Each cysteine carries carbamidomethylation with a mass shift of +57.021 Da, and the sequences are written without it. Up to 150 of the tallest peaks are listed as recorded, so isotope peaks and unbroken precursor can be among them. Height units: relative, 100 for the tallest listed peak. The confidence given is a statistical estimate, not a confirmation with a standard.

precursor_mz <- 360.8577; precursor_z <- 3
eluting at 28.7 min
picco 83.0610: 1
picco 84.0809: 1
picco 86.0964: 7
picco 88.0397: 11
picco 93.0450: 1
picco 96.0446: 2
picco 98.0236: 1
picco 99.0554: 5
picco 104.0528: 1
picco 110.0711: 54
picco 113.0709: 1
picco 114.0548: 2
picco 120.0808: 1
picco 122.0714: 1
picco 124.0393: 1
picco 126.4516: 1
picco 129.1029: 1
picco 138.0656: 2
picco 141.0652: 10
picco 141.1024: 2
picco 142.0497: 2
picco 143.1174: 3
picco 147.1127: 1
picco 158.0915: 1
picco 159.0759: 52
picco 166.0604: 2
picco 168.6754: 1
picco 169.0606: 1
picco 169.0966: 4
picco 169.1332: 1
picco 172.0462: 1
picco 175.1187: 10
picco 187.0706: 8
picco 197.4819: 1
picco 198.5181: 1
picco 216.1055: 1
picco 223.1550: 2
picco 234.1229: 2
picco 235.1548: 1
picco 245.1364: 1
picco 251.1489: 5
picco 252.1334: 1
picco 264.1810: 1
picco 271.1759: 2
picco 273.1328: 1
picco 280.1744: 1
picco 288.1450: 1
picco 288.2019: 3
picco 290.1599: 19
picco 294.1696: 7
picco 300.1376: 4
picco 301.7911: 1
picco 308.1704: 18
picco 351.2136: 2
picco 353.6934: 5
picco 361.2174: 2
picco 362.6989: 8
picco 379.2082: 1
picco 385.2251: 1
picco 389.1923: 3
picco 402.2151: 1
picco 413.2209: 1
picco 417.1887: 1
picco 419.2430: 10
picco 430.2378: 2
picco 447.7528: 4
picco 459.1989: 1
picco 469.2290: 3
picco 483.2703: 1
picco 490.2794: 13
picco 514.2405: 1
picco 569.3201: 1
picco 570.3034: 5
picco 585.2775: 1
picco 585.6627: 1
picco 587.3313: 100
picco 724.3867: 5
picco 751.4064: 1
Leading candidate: DAGLHPAMLR - 99%
PTMs: none
Monoisotopic mass: 1079.5546 Da
Precursor mass error: -3.1 ppm
Matched intensity: 79%
Cleavages seen: 8 of 9
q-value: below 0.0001
Protein: RNA helicase (SMACR_05246, A0A8S8ZUH8)
Residues whose order the peaks leave open: G3-L4
Identified fragments: 175.1187 is y1 +R, 288.2019 is y2 +L, 419.2430 is y3 +M, 490.2794 is y4 +A, 587.3313 is y5 +P, 294.1696 is y5(2+), 724.3867 is y6 +H, 362.6989 is y6(2+), 447.7528 is y8(2+) +GL, 483.2703 is y9(2+) +A, 187.0706 is b2 +DA, 158.0915 is y1-NH3, 271.1759 is y2-NH3, 402.2151 is y3-NH3, 570.3034 is y5-NH3, 169.0606 is b2-H2O, 88.0397 is a1, 159.0759 is a2, 141.1024 is int(PA-CO), 169.0966 is int(PA), 223.1550 is int(LH-CO), 251.1489 is int(LH), 300.1376 is int(PAM), 308.1704 is int(GLH), 379.2082 is int(AGLH), 413.2209 is int(PAML), 86.0964 is L/I immonium, 104.0528 is M immonium, 110.0711 is H immonium

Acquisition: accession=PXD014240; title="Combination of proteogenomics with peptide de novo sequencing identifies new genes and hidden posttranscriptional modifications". Sample species: Sordaria macrospora. Conditions of this sample: strain: R19027 (wild type); genotype: wild type; genome: PRJNA391581; material: mycelium; time: 7 days; medium: BMM liquid medium; method: trypsin digestion, pH 8. Peptides were produced with trypsin as the protease.